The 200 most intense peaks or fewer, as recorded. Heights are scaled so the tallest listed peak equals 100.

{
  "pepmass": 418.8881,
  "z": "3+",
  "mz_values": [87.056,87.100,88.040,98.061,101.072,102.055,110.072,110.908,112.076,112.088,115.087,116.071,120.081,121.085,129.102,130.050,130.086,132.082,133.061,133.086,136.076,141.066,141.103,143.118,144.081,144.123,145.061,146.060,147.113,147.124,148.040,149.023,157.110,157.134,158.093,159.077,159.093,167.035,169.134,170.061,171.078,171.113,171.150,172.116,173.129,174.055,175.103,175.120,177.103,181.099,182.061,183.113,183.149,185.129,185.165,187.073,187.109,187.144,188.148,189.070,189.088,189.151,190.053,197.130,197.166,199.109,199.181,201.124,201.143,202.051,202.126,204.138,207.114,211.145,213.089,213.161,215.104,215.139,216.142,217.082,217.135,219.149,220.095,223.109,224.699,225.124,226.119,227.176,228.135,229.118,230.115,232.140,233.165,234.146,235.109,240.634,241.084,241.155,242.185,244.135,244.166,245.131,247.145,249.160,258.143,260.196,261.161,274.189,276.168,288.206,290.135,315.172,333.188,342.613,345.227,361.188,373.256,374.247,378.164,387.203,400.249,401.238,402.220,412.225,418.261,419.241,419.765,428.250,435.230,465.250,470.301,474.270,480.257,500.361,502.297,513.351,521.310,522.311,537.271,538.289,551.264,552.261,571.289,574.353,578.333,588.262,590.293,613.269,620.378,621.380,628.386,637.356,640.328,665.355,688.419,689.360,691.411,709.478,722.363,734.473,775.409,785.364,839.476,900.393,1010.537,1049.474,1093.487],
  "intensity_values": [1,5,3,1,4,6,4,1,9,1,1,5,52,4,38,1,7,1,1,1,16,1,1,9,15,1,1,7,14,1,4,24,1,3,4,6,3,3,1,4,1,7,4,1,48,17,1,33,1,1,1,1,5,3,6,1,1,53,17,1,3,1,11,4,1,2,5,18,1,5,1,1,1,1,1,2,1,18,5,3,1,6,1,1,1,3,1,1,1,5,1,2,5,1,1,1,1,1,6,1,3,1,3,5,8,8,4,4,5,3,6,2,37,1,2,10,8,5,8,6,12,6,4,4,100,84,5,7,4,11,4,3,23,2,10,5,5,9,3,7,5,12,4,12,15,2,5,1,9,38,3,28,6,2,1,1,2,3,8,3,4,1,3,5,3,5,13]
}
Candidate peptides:
1. LKIDSW[Dioxidation]FGTR [85%]
Modifications: dioxidation on W6 | Molecular formula: C57H87N15O17 | Cleavages seen: 8 of 9 | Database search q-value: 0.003 | Precursor neutral mass: 1253.642 Da | Residues the ladder does not order: S5-W6
Peaks accounted for: imm D (88.040); imm R-NH3 (112.088); imm F (120.081); imm F isotope (121.085); y_1-H2O (157.110); y_1-NH3 (158.093); imm W (159.093); b_3-H2O++ (169.134); y_1 (175.120); y_4++ (240.634); b_2 (242.185); y_2 (276.168); y_3 (333.188); b_4 (470.301); y_4 (480.257); y_9++ (571.289); b_6 (775.409); y_6 (785.364); y_7 (900.393)

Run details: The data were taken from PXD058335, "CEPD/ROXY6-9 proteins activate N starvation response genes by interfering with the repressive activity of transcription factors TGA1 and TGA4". Sample organism: Arabidopsis thaliana. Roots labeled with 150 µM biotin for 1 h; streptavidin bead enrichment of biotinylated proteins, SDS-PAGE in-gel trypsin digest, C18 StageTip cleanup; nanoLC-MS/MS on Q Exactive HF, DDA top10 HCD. Experimental condition: strain: Col-0; material: root; treatment: biotin 150 µM, 1 h; extract: streptavidin pull-down of biotinylated proteins. Digested with trypsin. Run on Q Exactive HF. These are deconvoluted peaks, so an ion of higher charge, the precursor included, can appear at its 1+ m/z.